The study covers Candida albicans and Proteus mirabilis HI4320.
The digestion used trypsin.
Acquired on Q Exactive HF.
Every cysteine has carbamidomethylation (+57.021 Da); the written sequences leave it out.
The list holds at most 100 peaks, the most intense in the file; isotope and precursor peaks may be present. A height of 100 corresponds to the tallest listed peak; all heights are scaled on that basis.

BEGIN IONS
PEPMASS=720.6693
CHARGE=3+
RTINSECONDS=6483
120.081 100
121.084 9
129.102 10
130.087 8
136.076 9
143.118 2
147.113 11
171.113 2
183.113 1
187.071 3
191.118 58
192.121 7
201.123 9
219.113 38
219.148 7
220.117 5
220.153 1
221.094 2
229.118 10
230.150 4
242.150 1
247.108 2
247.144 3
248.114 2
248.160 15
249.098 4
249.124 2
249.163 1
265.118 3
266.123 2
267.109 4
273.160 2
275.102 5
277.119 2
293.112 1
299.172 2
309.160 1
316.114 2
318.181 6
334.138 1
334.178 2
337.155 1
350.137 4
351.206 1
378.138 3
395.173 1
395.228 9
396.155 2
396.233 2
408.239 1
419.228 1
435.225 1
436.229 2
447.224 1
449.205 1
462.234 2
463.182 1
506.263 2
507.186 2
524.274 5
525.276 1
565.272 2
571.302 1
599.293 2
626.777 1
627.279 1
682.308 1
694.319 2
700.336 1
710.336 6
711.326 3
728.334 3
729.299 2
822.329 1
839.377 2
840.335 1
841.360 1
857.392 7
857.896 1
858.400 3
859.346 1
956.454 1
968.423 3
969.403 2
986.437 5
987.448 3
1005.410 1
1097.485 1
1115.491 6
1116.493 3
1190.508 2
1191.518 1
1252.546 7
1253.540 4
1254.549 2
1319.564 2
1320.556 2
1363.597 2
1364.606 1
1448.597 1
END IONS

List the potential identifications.
1) AFVEYGLQHEEFGEEFTK	0.98

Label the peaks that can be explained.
[(120.081, "immonium F"), (191.118, "a2"), (219.113, "b2"), (248.160, "y2"), (147.113, "y1"), (129.102, "y1-H2O"), (229.118, "internal VE"), (395.228, "y3"), (121.084, "immonium F isotope"), (136.076, "immonium Y"), (201.123, "internal VE-CO"), (130.087, "y1-NH3"), (1252.546, "y10"), (192.121, "a2 isotope"), (219.148, "internal FV-CO"), (1115.491, "y9"), (318.181, "b3"), (710.336, "y6"), (220.117, "b2 isotope"), (275.102, "internal EY-H2O"), (986.437, "y8"), (524.274, "y4"), (230.150, "y2-H2O"), (249.098, "internal HE-H2O"), (1253.540, "y10 isotope"), (350.137, "internal EYG"), (267.109, "internal HE"), (187.071, "internal GE"), (265.118, "internal EY-CO"), (1116.493, "y9 isotope"), (987.448, "y8 isotope"), (247.144, "internal FV"), (249.124, "internal FT"), (143.118, "internal GL-CO"), (221.094, "internal YG"), (334.178, "internal YGL"), (316.114, "internal GEE"), (396.233, "y3 isotope"), (1254.549, "y10 2nd isotope"), (171.113, "internal GL"), (277.119, "internal EF"), (506.263, "y4-H2O"), (436.229, "internal GLQH"), (266.123, "internal QH"), (299.172, "internal GLQ"), (462.234, "internal YGLQ"), (525.276, "y4 isotope"), (249.163, "y2 isotope"), (449.205, "internal VEYG"), (626.777, "y10++"), (242.150, "internal LQ"), (419.228, "a4"), (293.112, "internal EY"), (1097.485, "y9-H2O"), (334.138, "internal EFG"), (463.182, "internal EEFG"), (447.224, "b4"), (220.153, "internal FV-CO isotope"), (627.279, "y10++ isotope")]

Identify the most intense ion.
m/z 120.081 is immonium F: the immonium ion of phenylalanine.